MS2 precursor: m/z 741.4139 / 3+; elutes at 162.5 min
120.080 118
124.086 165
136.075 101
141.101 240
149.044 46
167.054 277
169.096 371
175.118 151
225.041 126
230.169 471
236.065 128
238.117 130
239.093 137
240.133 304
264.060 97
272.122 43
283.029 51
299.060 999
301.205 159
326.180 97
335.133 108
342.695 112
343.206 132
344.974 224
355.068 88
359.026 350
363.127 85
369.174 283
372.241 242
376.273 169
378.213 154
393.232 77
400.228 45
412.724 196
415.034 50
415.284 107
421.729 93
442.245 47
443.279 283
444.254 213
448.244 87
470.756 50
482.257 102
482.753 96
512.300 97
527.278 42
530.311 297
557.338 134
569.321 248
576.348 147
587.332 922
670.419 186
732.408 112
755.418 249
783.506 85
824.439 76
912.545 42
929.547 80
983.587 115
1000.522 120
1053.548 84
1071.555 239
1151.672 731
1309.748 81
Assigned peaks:
| m/z | ion |
|---|---|
| 141.101 | int(PA-CO) |
| 169.096 | int(PA) |
| 175.118 | y_1 |
| 230.169 | cleaved tag |
| 240.133 | int(APA) |
| 272.122 | int(AAE) |
| 301.205 | b_1 |
| 326.180 | y_3-NH3 |
| 343.206 | y_3 |
| 369.174 | int(PAAE) |
| 372.241 | b_2 |
| 415.284 | a_3 |
| 443.279 | b_3 |
| 444.254 | y_4 |
| 482.257 | int(PAAEI) |
| 512.300 | b_4-H2O |
| 530.311 | b_4 |
| 557.338 | y_5 |
| 569.321 | b_5-H2O |
| 587.332 | b_5 |
| 670.419 | y_6 |
| 755.418 | b_7 |
| 783.506 | y_7 |
| 824.439 | b_8-H2O |
| 912.545 | y_8 |
| 983.587 | y_9 |
| 1000.522 | b_10 |
| 1053.548 | b_11-H2O |
| 1071.555 | b_11 |
| 1151.672 | y_11 |
| 1309.748 | y_13 |
First choice: [+229.1629]-AAASGPASASAPAAEILLTPAR
Conf.: 0.99
Chemical formula: C94[13C]4H165N26[15N]O31 | Mass error: -3.2 ppm | Matched intensity: 59% | Cleavages seen: 17 of 21 | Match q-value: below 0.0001 | Measured neutral mass: 2221.220 Da

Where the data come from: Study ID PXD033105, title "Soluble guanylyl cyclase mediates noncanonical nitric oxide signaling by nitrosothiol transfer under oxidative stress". Species listed for the study: Mus musculus and Rattus norvegicus. Protease: trypsin. Measured on Q Exactive HF.